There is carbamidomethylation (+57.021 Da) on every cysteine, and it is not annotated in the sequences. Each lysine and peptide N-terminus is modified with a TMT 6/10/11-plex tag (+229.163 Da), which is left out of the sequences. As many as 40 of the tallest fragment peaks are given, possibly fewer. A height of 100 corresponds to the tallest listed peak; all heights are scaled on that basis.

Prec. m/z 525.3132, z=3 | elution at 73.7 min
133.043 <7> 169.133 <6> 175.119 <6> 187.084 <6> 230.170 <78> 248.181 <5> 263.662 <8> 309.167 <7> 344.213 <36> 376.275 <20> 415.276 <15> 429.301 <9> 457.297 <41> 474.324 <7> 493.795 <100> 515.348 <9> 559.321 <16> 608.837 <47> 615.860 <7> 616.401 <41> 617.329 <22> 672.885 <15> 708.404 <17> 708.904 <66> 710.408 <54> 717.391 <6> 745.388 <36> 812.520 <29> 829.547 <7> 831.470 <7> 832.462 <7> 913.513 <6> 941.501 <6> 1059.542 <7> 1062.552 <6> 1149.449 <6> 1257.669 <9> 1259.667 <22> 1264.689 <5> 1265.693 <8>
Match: NICQPVTRK - very high, 99%
Precursor mass error: +0.1 ppm; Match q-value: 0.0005; Protein match: Schlafen family member 5 (SLFN5, Q08AF3); Location: 625-633; Species: Homo sapiens; Precursor neutral mass: 1572.918 Da
Peak labels:
376.275,y1
829.547,y5
415.276,y5++
559.321,y7++
615.860,y8++
344.213,b1
457.297,b2
617.329,b3
745.388,b4
941.501,b6
515.348,y2-NH3
616.401,y3-NH3
812.520,y5-NH3
429.301,a2
717.391,a4
913.513,a6
133.043,C(cam) immonium
230.170,cleaved tag

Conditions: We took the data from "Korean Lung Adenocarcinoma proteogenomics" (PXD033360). Species sampled: Homo sapiens. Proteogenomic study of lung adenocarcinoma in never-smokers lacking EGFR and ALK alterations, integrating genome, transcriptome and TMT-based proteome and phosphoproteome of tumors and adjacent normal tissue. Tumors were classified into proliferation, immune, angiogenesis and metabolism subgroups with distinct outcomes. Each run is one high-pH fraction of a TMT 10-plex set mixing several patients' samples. The proteins underwent trypsin digestion. Run on Q Exactive, fragmented with HCD.